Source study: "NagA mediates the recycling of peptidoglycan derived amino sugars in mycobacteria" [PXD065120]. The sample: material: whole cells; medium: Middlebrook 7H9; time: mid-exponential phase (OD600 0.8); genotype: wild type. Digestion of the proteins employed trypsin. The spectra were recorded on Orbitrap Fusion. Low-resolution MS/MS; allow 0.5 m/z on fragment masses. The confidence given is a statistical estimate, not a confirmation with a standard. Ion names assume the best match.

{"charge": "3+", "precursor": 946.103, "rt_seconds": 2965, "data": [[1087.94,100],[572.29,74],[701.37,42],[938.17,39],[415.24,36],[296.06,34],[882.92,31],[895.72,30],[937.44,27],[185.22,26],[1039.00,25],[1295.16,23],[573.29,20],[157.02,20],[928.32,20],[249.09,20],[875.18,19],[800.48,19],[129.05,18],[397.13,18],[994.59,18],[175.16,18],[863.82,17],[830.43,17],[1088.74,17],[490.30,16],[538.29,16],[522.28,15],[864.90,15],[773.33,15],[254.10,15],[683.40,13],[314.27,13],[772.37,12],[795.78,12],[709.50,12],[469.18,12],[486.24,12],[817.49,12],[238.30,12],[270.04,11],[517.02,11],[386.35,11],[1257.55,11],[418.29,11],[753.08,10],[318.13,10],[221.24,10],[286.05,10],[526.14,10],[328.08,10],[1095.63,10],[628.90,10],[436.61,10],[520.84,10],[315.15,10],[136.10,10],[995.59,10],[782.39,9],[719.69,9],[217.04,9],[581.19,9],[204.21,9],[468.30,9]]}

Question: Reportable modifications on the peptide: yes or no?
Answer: Yes, as follows: oxidation on M1.

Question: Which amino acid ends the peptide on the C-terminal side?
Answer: Arginine (R).

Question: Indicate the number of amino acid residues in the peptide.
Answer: A total of 27 residues.

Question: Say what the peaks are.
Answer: 175.16: y1, 418.29: y4, 238.30: y5++, 572.29: y6, 701.37: y7, 800.48: y8, 937.44: y9, 994.59: y10, 1095.63: y11, 895.72: y17++, 1039.00: y20++, 1087.94: y21++, 249.09: b2, 683.40: y7-H2O, 782.39: y8-H2O, 328.08: b3-H2O, 318.13: a3, 136.10: imm Y, 573.29: y6 isotope

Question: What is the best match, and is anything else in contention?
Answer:
- M[Oxidation]TPSETPSSITVDDTYTGHVEPGTAAR [almost certain, 99%]